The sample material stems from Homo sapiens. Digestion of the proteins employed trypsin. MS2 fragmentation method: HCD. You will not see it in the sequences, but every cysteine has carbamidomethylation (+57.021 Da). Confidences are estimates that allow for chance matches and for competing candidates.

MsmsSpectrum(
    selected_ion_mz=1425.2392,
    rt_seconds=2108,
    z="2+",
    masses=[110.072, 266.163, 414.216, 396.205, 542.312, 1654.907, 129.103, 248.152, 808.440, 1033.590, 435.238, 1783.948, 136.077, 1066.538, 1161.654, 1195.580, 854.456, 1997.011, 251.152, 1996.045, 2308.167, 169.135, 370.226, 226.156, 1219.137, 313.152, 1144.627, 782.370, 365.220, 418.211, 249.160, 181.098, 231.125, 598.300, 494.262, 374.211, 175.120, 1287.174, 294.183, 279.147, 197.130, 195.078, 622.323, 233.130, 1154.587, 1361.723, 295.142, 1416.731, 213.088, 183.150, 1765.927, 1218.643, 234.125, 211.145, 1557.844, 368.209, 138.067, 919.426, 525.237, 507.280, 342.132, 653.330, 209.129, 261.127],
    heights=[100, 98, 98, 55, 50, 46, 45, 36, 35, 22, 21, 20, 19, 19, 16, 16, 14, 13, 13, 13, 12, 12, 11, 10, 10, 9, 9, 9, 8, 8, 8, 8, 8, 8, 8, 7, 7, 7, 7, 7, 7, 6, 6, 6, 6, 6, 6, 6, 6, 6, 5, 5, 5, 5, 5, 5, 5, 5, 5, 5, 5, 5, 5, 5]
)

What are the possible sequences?
  YIHKPTNPDEPPVAEQPKPLYPYR (0.99)

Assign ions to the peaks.
110.072: imm. H, 266.163: HK internal, 414.216: b3, 396.205: b3-H2O, 542.312: b4, 1654.907: y14, 808.440: y6, 1033.590: y8, 435.238: y3, 1783.948: y15, 136.077: imm. Y, 1066.538: b9, 1161.654: y9, 1195.580: b10, 854.456: b7, 251.152: IH internal, 1996.045: y17, 2308.167: y20, 169.135: PV-CO internal, 226.156: KP internal, 1219.137: y21++ isotope, 313.152: PTN internal, 1144.627: y9-NH3, 365.220: PPVA internal, 418.211: y3-NH3, 249.160: a2, 598.300: y4, 494.262: PPVAE internal, 374.211: PLY internal, 175.120: y1, 1287.174: y22++, 294.183: PPV internal, 197.130: PV internal, 622.323: PPVAEQ internal, 233.130: YP-CO internal, 1154.587: y20++, 1361.723: y11, 295.142: PTN-H2O internal, 1416.731: prec-NH3++, 213.088: PD internal, 183.150: PL-CO internal, 1765.927: y15-H2O, 1218.643: y21++, 211.145: PL internal, 1557.844: y13, 525.237: PTNPD internal, 342.132: PDE internal, 261.127: YP internal

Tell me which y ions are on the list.
y1, y3, y4, y6, y8, y9, y11, y13, y14, y15, y17, y20, y21 and y22.

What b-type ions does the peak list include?
b3, b4, b7, b9 and b10.